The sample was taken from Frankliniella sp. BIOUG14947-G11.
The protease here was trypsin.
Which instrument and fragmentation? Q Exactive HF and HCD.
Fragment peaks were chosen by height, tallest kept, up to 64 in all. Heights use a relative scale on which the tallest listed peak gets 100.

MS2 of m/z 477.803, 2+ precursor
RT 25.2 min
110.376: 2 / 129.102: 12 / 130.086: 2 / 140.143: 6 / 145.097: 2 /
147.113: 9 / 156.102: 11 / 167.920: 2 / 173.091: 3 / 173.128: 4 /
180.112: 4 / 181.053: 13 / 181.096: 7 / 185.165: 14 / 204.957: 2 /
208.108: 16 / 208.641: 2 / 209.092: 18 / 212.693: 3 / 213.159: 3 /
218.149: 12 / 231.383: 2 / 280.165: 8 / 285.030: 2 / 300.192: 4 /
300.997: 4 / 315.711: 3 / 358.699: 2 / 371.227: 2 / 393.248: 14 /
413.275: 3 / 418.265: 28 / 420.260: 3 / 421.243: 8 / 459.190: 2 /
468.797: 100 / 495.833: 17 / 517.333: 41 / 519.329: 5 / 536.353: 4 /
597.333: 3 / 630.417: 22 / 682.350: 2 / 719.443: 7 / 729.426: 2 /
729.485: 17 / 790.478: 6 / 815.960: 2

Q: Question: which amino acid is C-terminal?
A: It is lysine (K).

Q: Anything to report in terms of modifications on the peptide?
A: Yes. Mods: lactylation on K6.

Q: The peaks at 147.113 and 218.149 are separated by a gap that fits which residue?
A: Spacing 71.036 -> alanine (A), residue mass 71.037.

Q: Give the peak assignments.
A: 147.113 (y(1) +K), 218.149 (y(2) +A), 418.265 (y(3) +K(lac)), 517.333 (y(4) +V), 630.417 (y(5) +I), 315.711 (y(5)^2), 729.485 (y(6) +V), 129.102 (y(1)-H2O), 130.086 (y(1)-NH3), 208.108 (b(2)-H2O), 209.092 (b(2)-NH3), 420.260 (b(4)-H2O), 421.243 (b(4)-NH3), 519.329 (b(5)-H2O), 719.443 (b(6)-H2O), 790.478 (b(7)-H2O), 468.797 (precursor-H2O^2), 185.165 (internal-VI-CO), 213.159 (internal-VI), 300.192 (internal-VK(lac)), 371.227 (internal-VK(lac)A), 413.275 (internal-IVK(lac))

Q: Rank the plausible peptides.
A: QPVIVK(lac)AK [very likely, 90%]

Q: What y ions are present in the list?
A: y1, y2, y3, y4, y5 and y6.

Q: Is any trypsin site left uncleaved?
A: Missed sites: 0.